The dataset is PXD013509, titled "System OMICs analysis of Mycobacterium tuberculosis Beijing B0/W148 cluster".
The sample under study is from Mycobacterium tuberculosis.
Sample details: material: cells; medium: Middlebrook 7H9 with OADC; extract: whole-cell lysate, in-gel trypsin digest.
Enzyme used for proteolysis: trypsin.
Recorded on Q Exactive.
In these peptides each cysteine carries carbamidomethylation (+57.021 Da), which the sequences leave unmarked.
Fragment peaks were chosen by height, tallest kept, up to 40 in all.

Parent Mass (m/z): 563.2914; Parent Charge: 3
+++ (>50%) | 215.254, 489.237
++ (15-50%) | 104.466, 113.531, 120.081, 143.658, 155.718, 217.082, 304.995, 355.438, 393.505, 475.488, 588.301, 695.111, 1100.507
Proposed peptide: TDLADRVDTLVGAGER (uncertain, 60%)
Peak annotations:
  217.082 b2
  489.237 y5
  588.301 y6